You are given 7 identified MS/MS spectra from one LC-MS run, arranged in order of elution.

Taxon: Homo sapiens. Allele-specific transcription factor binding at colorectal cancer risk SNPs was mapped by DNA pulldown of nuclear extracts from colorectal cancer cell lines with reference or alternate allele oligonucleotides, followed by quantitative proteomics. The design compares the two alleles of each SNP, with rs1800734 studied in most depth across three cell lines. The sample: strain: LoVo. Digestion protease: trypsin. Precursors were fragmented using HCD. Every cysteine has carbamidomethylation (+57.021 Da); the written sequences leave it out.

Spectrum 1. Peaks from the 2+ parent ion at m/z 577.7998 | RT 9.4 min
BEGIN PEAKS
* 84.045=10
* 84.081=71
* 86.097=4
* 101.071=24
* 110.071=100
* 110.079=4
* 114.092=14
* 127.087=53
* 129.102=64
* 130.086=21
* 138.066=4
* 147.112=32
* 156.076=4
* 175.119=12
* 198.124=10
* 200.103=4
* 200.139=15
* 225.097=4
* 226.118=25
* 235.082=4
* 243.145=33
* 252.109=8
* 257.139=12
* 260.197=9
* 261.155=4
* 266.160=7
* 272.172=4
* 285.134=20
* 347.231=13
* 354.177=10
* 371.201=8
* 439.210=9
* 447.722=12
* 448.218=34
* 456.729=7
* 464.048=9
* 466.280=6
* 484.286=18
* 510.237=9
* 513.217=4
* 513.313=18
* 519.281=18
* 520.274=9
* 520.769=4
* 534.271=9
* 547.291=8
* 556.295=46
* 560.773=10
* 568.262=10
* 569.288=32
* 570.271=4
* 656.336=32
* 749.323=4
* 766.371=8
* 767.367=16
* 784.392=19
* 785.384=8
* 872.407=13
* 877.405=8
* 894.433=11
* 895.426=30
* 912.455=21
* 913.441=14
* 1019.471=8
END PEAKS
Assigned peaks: [(147.112, "y1 +K"), (260.197, "y2 +L"), (347.231, "y3 +S"), (484.286, "y4 +H"), (656.336, "y6 +GD"), (784.392, "y7 +Q"), (912.455, "y8 +Q"), (456.729, "y8^2+"), (520.769, "y9^2+ +K"), (243.145, "b2 +(carb)-AK"), (371.201, "b3 +Q"), (129.102, "y1-H2O"), (130.086, "y1-NH3"), (466.280, "y4-H2O"), (766.371, "y7-H2O"), (767.367, "y7-NH3"), (894.433, "y8-H2O"), (895.426, "y8-NH3"), (447.722, "y8-H2O^2+"), (448.218, "y8-NH3^2+"), (226.118, "b2-NH3"), (354.177, "b3-NH3"), (569.288, "p-NH3^2+"), (225.097, "int HS"), (84.045, "immonium Q-NH3"), (84.081, "immonium K-NH3"), (86.097, "immonium L/I"), (101.071, "immonium Q"), (110.071, "immonium H")]
Interpretation: (carb)-AKQQGDHSLK
Reliability: 99%

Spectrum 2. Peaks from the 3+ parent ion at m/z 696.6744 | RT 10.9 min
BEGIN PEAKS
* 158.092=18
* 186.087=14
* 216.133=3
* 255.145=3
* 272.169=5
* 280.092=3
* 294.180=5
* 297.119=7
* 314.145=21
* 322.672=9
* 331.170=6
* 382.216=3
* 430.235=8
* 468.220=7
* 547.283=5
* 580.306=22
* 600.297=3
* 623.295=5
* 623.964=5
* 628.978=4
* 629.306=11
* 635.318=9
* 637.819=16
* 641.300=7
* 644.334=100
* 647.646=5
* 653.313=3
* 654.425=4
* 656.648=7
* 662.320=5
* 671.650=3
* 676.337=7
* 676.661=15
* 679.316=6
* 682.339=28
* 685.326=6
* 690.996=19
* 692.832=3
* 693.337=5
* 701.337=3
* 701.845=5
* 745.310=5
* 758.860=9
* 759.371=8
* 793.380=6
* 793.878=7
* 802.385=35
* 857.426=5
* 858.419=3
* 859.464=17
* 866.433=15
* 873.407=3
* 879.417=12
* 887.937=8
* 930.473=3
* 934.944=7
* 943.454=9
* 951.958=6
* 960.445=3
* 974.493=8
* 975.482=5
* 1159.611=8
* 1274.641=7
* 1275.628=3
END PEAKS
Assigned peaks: [(272.169, "y2 +PR"), (547.283, "y5 +SST"), (644.334, "y6 +P"), (322.672, "y6^2+"), (859.464, "y8 +SK"), (430.235, "y8^2+"), (974.493, "y9 +D"), (1159.611, "y11 +GK"), (580.306, "y11^2+"), (1274.641, "y12 +N(deam)"), (637.819, "y12^2+"), (701.845, "y13^2+ +Q"), (802.385, "y15^2+ +SN"), (866.433, "y16^2+ +K"), (930.473, "y17^2+ +Q"), (158.092, "y1-NH3"), (255.145, "y2-NH3"), (629.306, "y12-NH3^2+"), (693.337, "y13-NH3^2+"), (793.380, "y15-H2O^2+"), (793.878, "y15-NH3^2+"), (857.426, "y16-H2O^2+"), (468.220, "b4-NH3"), (690.996, "p-NH3^3+"), (216.133, "int KS")]
Interpretation: (carb)-NAQKSNQN(deam)GKDSKPSSTPR
Reliability: 99%

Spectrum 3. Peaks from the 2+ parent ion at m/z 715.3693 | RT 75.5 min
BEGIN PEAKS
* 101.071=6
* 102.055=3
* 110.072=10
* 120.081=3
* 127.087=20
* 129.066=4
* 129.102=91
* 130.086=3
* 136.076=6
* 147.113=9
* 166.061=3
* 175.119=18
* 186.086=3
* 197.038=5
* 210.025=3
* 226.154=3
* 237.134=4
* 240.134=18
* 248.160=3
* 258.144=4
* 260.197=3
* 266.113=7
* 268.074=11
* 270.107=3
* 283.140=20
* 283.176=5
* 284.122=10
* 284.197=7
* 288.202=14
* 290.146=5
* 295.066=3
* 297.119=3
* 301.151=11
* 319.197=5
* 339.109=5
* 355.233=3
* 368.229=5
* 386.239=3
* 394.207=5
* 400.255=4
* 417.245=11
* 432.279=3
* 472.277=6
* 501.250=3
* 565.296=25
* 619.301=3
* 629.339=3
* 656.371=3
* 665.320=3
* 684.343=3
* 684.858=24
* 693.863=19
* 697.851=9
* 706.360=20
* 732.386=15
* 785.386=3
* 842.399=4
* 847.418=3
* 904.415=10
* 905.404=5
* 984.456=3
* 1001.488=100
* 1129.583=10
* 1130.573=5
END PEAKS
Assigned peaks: [(175.119, "y1 +R"), (288.202, "y2 +L"), (417.245, "y3 +E"), (619.301, "y5 +SD"), (732.386, "y6 +L"), (847.418, "y7 +D"), (1001.488, "y9 +PG"), (501.250, "y9^2+"), (1129.583, "y10 +K"), (565.296, "y10^2+"), (629.339, "y11^2+ +K"), (301.151, "b2 +(carb)-EK"), (984.456, "y9-NH3"), (283.140, "b2-H2O"), (284.122, "b2-NH3"), (706.360, "p-H2O^2+"), (226.154, "int KP"), (270.107, "int PGD"), (283.176, "int KPG"), (102.055, "immonium E")]
Interpretation: (carb)-EKKPGDLSDELR
Reliability: 99%

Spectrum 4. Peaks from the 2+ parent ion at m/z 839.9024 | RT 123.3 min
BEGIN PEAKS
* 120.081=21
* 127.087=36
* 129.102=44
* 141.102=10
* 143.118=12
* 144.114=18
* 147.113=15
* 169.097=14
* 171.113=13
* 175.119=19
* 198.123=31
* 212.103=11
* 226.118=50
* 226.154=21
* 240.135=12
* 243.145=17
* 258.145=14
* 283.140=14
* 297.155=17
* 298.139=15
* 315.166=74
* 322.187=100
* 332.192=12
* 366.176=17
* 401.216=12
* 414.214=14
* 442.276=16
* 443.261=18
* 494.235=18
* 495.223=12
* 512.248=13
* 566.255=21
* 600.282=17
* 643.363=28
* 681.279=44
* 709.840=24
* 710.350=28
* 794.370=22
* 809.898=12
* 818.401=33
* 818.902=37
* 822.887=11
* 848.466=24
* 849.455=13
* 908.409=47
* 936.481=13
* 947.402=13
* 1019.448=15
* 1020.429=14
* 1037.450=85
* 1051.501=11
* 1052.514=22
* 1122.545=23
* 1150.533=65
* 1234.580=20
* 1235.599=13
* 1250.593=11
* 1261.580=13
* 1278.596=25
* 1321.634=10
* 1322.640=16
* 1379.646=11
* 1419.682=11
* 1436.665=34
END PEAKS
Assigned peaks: [(175.119, "y1 +R"), (322.187, "y2 +F"), (566.255, "y4 +ED"), (681.279, "y5 +D"), (794.370, "y6 +I"), (908.409, "y7 +N"), (1037.450, "y8 +E"), (1150.533, "y9 +I"), (1278.596, "y10 +Q"), (1379.646, "y11 +T"), (1436.665, "y12 +G"), (243.145, "b2 +(carb)-KA"), (401.216, "b4 +GT"), (1019.448, "y8-H2O"), (1020.429, "y8-NH3"), (1261.580, "y10-NH3"), (709.840, "y12-H2O^2+"), (226.118, "b2-NH3"), (283.140, "b3-NH3"), (512.248, "b5-NH3"), (144.114, "a1"), (120.081, "immonium F")]
Interpretation: (carb)-KAGTQIENIDEDFR
Reliability: 90%

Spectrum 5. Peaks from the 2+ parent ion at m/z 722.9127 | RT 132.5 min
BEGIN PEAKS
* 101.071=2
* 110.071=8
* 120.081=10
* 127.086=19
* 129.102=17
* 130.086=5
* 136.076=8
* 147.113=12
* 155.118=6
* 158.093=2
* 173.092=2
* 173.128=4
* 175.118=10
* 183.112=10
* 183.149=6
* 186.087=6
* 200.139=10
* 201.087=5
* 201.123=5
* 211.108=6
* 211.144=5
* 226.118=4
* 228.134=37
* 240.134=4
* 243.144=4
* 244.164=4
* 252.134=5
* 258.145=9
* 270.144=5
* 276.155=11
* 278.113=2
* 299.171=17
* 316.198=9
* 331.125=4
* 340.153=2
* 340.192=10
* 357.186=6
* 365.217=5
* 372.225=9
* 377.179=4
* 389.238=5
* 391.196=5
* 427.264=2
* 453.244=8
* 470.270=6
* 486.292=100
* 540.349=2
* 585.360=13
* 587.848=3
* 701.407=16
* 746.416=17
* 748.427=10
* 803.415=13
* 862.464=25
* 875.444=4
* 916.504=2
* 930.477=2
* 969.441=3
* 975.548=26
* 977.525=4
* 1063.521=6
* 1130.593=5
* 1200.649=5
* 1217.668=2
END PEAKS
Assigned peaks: [(147.113, "y1 +K"), (276.155, "y2 +E"), (389.238, "y3 +L"), (486.292, "y4 +P"), (585.360, "y5 +V"), (748.427, "y6 +Y"), (862.464, "y7 +N"), (975.548, "y8 +L"), (228.134, "b2 +IN"), (299.171, "b3 +A"), (470.270, "b4 +K(carb)"), (129.102, "y1-H2O"), (130.086, "y1-NH3"), (258.145, "y2-H2O"), (211.108, "b2-NH3"), (453.244, "b4-NH3"), (200.139, "a2"), (158.093, "int NA-CO"), (183.149, "int PL-CO"), (186.087, "int NA"), (211.144, "int PL"), (243.144, "int AK(carb)"), (278.113, "int NY"), (357.186, "int NAK(carb)"), (377.179, "int NYV"), (391.196, "int LNY"), (136.076, "immonium Y")]
Interpretation: INAK(carb)LNYVPLEK
Reliability: 98%

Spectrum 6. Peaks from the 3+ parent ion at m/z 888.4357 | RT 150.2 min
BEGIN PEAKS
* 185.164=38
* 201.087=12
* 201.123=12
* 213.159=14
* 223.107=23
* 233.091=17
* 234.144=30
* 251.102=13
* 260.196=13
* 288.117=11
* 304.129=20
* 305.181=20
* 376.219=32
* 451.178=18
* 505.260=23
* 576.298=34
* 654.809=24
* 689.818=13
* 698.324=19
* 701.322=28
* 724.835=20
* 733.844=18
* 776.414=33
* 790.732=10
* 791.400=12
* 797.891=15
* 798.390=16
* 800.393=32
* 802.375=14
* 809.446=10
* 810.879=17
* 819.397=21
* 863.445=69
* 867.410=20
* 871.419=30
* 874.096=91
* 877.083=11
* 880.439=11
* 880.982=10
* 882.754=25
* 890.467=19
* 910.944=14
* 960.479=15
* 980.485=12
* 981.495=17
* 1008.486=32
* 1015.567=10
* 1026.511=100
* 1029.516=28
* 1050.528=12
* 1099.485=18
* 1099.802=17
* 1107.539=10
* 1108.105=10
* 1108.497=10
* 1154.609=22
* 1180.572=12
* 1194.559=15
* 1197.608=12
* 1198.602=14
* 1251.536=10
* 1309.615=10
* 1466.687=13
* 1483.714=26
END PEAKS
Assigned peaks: [(234.144, "y2 +SK"), (305.181, "y3 +A"), (376.219, "y4 +A"), (505.260, "y5 +E"), (576.298, "y6 +A"), (776.414, "y8 +SL"), (863.445, "y9 +S"), (1026.511, "y10 +Y"), (1197.608, "y11 +K(carb)"), (251.102, "b2 +YS"), (451.178, "b4 +AE"), (701.322, "b6 +LH"), (800.393, "b7 +V"), (871.419, "b8 +A"), (1008.486, "b9 +H"), (1194.559, "b10 +W"), (654.809, "b11^2+ +N"), (698.324, "b12^2+ +S"), (1466.687, "b13 +A"), (733.844, "b13^2+"), (819.397, "b14^2+ +K(carb)"), (1180.572, "y11-NH3"), (233.091, "b2-H2O"), (304.129, "b3-H2O"), (689.818, "b12-NH3^2+"), (724.835, "b13-H2O^2+"), (810.879, "b14-NH3^2+"), (223.107, "a2"), (882.754, "p-NH3^3+"), (201.087, "int AE"), (201.123, "int SL"), (288.117, "int SAE"), (1198.602, "y11 isotope")]
Interpretation: YSAELHVAHWNSAK(carb)YSSLAEAASK
Reliability: 99%

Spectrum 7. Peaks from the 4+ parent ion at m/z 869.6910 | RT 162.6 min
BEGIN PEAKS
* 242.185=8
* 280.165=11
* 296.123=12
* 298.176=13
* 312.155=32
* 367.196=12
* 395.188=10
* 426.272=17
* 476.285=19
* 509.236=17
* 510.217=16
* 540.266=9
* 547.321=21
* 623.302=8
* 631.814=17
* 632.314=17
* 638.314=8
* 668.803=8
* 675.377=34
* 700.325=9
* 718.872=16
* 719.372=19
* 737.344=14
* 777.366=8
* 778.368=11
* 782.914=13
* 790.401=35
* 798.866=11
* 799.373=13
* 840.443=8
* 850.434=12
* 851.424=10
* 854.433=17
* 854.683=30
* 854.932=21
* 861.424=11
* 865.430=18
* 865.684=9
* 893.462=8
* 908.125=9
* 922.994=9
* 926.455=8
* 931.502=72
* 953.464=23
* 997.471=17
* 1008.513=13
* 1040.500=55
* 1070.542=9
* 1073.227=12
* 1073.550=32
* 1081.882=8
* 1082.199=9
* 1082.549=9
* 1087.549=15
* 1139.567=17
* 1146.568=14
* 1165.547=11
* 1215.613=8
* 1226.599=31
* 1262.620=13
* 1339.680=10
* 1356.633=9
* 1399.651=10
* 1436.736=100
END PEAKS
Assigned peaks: [(476.285, "y4"), (547.321, "y5 +A"), (675.377, "y6 +Q"), (790.401, "y7 +D"), (953.464, "y8 +Y"), (1040.500, "y9 +S"), (1139.567, "y10 +V"), (1226.599, "y11 +S"), (1339.680, "y12 +L"), (1436.736, "y13 +P"), (718.872, "y13^2+"), (782.914, "y14^2+ +K"), (931.502, "y17^2+ +PSL"), (1070.542, "y19^2+ +YD"), (1087.549, "y29^3+"), (1165.547, "b11"), (922.994, "y17-NH3^2+"), (296.123, "b3-NH3"), (395.188, "b4-NH3"), (509.236, "b5-H2O"), (510.217, "b5-NH3"), (623.302, "b6-NH3"), (737.344, "b7-H2O"), (798.866, "b14-H2O^2+"), (865.430, "p-NH3^4+"), (242.185, "int LK"), (280.165, "int PSL-H2O"), (298.176, "int PSL"), (312.155, "int PVD"), (426.272, "int PSLK"), (540.266, "int PVDID"), (719.372, "y13^2+ isotope"), (799.373, "b14-H2O^2+ isotope"), (865.684, "p-NH3^4+ isotope")]
Interpretation: QSPVDIDTHTAK(carb)YDPSLKPLSVSYDQATSLR
Reliability: 95%
Alternatives: (carb)-QSPVDIDTHTAKYDPSLKPLSVSYDQATSLR (5%)